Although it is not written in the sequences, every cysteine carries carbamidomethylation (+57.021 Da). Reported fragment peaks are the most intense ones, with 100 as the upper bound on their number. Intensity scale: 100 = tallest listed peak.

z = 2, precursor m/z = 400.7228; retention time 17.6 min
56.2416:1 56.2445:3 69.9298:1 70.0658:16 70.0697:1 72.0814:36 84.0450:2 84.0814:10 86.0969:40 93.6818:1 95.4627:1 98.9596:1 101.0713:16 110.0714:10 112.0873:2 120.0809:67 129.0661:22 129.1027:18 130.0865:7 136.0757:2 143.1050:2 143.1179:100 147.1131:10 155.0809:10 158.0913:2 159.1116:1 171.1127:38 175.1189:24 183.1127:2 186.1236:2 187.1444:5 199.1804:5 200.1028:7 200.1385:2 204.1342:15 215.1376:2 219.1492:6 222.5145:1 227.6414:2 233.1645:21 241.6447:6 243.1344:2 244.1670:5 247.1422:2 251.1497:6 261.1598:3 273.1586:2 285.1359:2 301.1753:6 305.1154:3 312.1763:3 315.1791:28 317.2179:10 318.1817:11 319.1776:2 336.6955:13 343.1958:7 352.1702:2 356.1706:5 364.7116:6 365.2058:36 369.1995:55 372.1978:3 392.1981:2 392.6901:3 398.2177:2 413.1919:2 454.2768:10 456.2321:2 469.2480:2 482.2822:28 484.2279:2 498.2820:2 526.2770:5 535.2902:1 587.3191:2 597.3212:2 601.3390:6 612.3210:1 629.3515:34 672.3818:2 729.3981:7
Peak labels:
- y1 +K, 147.1131
- y2 +G, 204.1342
- y3 +L, 317.2179
- y4 +H, 454.2768
- y4 2+, 227.6414
- y5 +F, 601.3390
- y5 2+, 301.1753
- y6 +A, 672.3818
- y6 2+, 336.6955
- y7 +G, 729.3981
- y7 2+, 365.2058
- b2 +AG, 129.0661
- b3 +A, 200.1028
- b5 +FH, 484.2279
- b6 +L, 597.3212
- y1-H2O, 129.1027
- y1-NH3, 130.0865
- y2-H2O, 186.1236
- a2, 101.0713
- a5, 456.2321
- int AFH, 356.1706
- int FHL, 398.2177
- int GAFH, 413.1919
- immonium K-NH3, 84.0814
- immonium L/I, 86.0969
- immonium H, 110.0714
- immonium F, 120.0809
Top candidate: AGAFHLGK [very strong]
Chemical formula: C37H57N11O9 | Calculated monoisotopic mass: 799.4341 Da | Precursor mass error: -3.8 ppm | Share of listed intensity explained: 39% | Bonds covered: 7 of 7 | From protein: NADH dehydrogenase [ubiquinone] 1 alpha subcomplex subunit 8 (PSYICH_LOCUS3389, A0A9P0CPE0) | Protein's organism: Psylliodes chrysocephalus | Order not shown by the fragments: none

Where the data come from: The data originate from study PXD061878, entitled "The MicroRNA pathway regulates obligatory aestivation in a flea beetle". The sample was sourced from Psylliodes chrysocephalus. Sample details: material: whole body, adult females (pool of 4). The proteins were cleaved with trypsin. Measured on Q Exactive (HCD).